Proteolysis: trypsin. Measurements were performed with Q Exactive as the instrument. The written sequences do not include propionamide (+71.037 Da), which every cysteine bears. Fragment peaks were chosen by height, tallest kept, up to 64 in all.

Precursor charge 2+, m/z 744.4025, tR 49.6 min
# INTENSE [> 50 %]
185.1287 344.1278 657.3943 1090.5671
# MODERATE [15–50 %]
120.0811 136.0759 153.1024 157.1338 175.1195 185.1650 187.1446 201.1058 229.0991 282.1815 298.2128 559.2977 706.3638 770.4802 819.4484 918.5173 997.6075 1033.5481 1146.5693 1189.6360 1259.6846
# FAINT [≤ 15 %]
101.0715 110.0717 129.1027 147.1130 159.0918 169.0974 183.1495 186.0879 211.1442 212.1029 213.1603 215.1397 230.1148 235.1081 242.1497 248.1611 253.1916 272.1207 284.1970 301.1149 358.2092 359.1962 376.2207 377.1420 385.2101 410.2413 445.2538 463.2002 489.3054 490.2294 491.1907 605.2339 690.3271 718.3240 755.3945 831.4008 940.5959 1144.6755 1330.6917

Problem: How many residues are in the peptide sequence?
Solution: A total of 14 residues.

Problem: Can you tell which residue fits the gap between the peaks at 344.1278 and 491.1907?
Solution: The spacing of 147.0629 matches phenylalanine (F), whose residue mass is 147.0684.

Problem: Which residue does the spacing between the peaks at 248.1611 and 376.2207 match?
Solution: Observed 128.0596, residue mass 128.0586, matched to glutamine (Q).

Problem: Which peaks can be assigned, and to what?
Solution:
147.1130 → y1
248.1611 → y2
376.2207 → y3
489.3054 → y4
657.3943 → y6
770.4802 → y7
940.5959 → y9
997.6075 → y10
1144.6755 → y11
1259.6846 → y12
229.0991 → b2
344.1278 → b3
491.1907 → b4
605.2339 → b6
718.3240 → b7
831.4008 → b8
129.1027 → y1-H2O
358.2092 → y3-H2O
359.1962 → y3-NH3
201.1058 → a2
463.2002 → a4
690.3271 → a7
282.1815 → internal-IPA
284.1970 → internal-GII
410.2413 → internal-PALQ
101.0715 → Imm-Q
120.0811 → Imm-F

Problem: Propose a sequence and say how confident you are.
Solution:
1) PMDFGGIIPALQTK	0.99

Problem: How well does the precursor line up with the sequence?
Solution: By calculation the m/z is 744.4000, which means an error of +3.4 ppm.

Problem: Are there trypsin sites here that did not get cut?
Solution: There are none.

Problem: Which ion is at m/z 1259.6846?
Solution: m/z 1259.6846 represents y12, namely the last 12 residues (DFGGIIPALQTK), charge 1+.

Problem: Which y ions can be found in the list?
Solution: y1, y2, y3, y4, y6, y7, y9, y10, y11 and y12.